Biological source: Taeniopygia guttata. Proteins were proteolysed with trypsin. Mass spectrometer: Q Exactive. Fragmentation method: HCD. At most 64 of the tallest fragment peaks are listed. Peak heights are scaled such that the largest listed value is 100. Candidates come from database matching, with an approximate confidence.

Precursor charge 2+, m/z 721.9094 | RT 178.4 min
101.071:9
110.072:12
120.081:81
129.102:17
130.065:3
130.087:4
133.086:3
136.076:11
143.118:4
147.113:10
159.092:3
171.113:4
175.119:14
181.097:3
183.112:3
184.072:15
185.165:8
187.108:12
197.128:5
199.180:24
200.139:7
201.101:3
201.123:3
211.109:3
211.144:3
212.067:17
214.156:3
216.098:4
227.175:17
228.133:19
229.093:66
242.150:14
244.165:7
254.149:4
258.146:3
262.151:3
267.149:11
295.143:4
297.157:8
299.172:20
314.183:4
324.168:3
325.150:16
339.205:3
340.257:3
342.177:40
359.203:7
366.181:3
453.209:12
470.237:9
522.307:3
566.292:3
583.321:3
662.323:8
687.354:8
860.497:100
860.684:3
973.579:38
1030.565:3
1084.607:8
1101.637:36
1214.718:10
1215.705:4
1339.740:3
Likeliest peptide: NNLQLPLQFLSR - near certain
Modifications: none | Elemental formula: C65H107N19O18 | Precursor error: +0.1 ppm | Matched intensity: 67% | Bonds covered: 7 of 11 | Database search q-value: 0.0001 | Protein match: NPC intracellular cholesterol transporter 1 (NPC1, A0A674GMW5) | Protein's organism: Taeniopygia guttata
Peak annotations: 860.50 (y7), 120.08 (immonium F), 229.09 (b2), 342.18 (b3), 973.58 (y8), 1101.64 (y9), 228.13 (internal NL), 212.07 (b2-NH3), 325.15 (b3-NH3), 242.15 (internal LQ), 175.12 (y1), 453.21 (b4-NH3), 1214.72 (y10), 470.24 (b4), 101.07 (immonium Q), 1084.61 (y9-NH3), 200.14 (internal NL-CO), 314.18 (a3), 583.32 (b5), 566.29 (b5-NH3), 183.11 (internal LS-H2O), 339.21 (internal QLP), 262.15 (y2), 214.16 (internal LQ-CO), 324.17 (b3-H2O), 201.10 (a2), 522.31 (y4), 201.12 (internal LS), 211.14 (internal LP)